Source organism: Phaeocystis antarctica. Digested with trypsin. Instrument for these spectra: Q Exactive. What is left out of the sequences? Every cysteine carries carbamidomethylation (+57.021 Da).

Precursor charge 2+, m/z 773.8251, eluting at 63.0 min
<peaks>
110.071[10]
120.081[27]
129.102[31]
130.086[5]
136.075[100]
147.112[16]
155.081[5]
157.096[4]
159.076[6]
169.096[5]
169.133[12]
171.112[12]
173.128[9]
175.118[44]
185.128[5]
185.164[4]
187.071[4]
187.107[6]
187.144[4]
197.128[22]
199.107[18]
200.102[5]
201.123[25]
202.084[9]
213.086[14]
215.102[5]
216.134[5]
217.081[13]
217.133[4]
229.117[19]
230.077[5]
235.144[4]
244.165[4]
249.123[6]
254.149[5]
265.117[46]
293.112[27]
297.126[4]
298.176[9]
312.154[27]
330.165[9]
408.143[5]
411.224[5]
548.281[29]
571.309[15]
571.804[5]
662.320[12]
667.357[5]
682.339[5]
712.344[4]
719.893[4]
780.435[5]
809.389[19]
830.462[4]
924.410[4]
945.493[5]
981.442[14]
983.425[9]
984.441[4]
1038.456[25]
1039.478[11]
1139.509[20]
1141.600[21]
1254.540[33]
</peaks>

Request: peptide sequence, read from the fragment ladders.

The precursor ion at m/z 773.8251 carries charge 2+, so its neutral mass is 1545.636 Da.

y ions: C-terminus first, starting mass water plus a proton (19.018):
y1 175.118: +156.100 = R
y ion 548.281: +373.163 = an open gap
y ion 662.320: +114.039 = N
y ion 809.389: +147.069 = F
y ion 924.410: +115.021 = D
y ion 981.442: +57.032 = G
y ion 1038.456: +57.014 = G
y ion 1139.509: +101.053 = T
y ion 1254.540: +115.031 = D
Going from the last y ion to the whole peptide (MH+): 292.10 = a gap consistent with E + Y

b series, reading in from the N-terminus, initial value a proton (1.007):
b2 293.112: +292.105 = a gap consistent with E + Y
b3 408.143: +115.031 = D

These singly charged ions give only part of the sequence: [gap 292.105]DTGGDFN[gap 373.163]R.

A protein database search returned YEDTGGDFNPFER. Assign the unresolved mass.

- YE: calculated 292.106, observed 292.105
- PFE: calculated 373.164, observed 373.163
The peptide's calculated mass is 1545.637 Da.

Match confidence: 0.99
Annotation: y1 175.12 | y4 548.28 | y5 662.32 | y6 809.39 | y7 924.41 | y8 981.44 | y9 1038.46 | y10 1139.51 | y11 1254.54 | b2 293.11 | b3 408.14 | a2 265.12 | TG internal 159.08 | DT internal 217.08 | GGD internal 230.08 | imm F 120.08 | imm Y 136.08